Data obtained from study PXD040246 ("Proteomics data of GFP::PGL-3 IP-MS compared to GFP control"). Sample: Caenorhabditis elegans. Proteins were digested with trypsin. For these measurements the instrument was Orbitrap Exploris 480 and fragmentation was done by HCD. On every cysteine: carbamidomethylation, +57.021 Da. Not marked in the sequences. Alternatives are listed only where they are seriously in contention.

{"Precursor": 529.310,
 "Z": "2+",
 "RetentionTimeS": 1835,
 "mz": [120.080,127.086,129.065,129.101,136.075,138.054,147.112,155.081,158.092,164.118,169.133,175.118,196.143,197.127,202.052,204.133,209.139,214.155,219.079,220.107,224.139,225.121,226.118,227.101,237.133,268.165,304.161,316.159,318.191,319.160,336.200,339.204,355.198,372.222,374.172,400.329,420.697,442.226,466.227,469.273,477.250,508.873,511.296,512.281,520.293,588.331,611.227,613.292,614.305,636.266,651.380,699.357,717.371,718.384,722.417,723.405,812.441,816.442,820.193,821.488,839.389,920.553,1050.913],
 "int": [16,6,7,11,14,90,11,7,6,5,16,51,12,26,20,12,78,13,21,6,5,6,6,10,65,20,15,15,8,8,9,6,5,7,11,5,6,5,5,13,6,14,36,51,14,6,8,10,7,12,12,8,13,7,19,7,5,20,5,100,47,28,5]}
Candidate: HVVALSIYR
Confidence: 99%
Mods: none
Molecular formula: C49H80N14O12
Share of listed intensity explained: 36%
Bond coverage: 5 of 8
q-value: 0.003
Source protein: SWIM-type domain-containing protein (ebax-1, Q21875)
Residues: 258-266
Organism: Caenorhabditis elegans
Precursor neutral mass: 1056.605 Da
Residues whose order the peaks leave open: L5-Y8
Peak identities: 175.118 [y1 +R] | 651.380 [y5] | 722.417 [y6 +A] | 821.488 [y7 +V] | 920.553 [y8 +V] | 237.133 [b2 +HV] | 336.200 [b3 +V] | 158.092 [y1-NH3] | 318.191 [b3-H2O] | 209.139 [a2] | 136.075 [immonium Y]